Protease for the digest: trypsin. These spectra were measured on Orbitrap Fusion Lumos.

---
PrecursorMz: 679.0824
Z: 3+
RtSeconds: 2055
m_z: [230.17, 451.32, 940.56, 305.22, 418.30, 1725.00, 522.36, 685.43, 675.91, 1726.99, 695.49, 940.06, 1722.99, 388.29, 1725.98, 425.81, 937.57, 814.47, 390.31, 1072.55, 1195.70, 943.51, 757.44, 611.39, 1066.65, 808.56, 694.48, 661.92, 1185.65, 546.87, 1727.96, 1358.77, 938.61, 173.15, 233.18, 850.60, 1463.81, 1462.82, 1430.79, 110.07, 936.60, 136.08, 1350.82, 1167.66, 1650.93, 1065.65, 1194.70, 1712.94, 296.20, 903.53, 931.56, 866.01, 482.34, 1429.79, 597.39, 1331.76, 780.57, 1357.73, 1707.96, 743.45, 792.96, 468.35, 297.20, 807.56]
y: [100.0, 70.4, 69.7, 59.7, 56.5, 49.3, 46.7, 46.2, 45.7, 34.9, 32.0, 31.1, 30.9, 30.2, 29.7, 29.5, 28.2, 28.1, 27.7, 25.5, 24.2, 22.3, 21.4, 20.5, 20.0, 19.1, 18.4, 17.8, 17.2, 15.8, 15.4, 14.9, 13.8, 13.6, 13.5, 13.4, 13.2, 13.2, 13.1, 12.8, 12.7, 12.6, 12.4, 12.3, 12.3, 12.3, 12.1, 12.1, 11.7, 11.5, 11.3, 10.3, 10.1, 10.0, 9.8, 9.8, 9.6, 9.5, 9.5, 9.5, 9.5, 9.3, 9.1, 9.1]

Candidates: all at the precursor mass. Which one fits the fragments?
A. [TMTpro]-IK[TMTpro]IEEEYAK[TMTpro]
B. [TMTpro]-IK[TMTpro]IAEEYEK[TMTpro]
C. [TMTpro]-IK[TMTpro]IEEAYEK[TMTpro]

Option: A; peptide: [TMTpro]-IK[TMTpro]IEEEYAK[TMTpro]. Matches among the b and y ions: 17 for A, 8 for B and 12 for C.

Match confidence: 99%
Peak annotations: [(136.08, "imm. Y"), (305.22, "tag ion"), (390.31, "a1"), (418.30, "b1"), (425.81, "b2^2+"), (451.32, "y1"), (482.34, "b3^2+"), (522.36, "y2"), (546.87, "b4^2+"), (611.39, "b5^2+"), (675.91, "b6^2+"), (685.43, "y3"), (757.44, "b7^2+"), (792.96, "b8^2+"), (814.47, "y4"), (850.60, "b2"), (943.51, "y5"), (1072.55, "y6"), (1185.65, "y7"), (1350.82, "b6")]